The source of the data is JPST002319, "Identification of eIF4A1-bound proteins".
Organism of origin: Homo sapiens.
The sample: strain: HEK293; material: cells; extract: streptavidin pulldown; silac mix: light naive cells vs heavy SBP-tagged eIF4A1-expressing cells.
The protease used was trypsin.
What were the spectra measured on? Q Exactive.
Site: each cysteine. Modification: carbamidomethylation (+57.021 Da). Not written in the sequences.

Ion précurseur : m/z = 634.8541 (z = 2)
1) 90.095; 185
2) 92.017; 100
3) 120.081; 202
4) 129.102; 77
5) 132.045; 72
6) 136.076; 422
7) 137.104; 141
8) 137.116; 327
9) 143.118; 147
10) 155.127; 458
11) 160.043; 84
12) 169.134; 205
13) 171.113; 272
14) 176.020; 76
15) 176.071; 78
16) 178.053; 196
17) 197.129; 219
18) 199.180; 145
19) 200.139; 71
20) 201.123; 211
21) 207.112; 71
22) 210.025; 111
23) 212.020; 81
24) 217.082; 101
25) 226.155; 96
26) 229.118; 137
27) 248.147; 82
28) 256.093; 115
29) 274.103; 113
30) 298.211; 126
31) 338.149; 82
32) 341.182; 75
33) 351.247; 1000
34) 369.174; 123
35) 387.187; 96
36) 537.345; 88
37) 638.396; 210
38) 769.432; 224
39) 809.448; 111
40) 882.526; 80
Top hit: LGTDLMTSVPVK[+8.0142] (confidence 99%)
PTMs: a heavy SILAC label on K12
Chemical formula: C49[13C]6H97N11[15N]2O18S
Theoretical neutral mass: 1267.6937 Da
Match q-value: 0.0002
Species: Homo sapiens
Observed mass: 1267.694 Da
Order taken from the database: L1-G2, T3-D4, S8-V9, P10-V11
Assigned peaks: 351.25 (y3), 155.13 (y1), 137.12 (y1-H2O), 171.11 (b2), 769.43 (y7), 638.40 (y6), 143.12 (a2), 369.17 (b4-H2O), 256.09 (internal GTD-H2O), 274.10 (internal GTD), 387.19 (b4), 537.35 (y5), 882.53 (y8)